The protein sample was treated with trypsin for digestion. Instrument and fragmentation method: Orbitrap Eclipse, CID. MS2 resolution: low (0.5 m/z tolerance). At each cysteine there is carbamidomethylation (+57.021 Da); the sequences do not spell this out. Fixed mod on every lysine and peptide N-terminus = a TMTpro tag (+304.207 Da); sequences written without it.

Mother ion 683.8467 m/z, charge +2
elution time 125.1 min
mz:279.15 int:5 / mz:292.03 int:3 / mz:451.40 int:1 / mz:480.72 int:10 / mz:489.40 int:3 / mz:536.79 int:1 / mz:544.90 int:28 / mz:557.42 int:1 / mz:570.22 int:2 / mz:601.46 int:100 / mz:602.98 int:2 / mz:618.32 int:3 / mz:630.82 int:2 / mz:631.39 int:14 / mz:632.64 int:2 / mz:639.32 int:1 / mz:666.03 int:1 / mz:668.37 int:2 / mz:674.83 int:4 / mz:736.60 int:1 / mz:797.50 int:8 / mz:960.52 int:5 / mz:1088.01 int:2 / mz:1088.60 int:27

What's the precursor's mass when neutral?
It comes to 1365.679 Da, via (m/z − 1.00728) × 2.

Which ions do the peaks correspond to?
m/z 279.15: y2
m/z 668.37: b3
m/z 797.50: b4
m/z 960.52: b5
m/z 1088.60: b6
m/z 674.83: precursor-H2O 2+

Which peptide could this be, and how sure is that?
FTDEYQLF (high, 99%)

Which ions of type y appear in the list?
y2.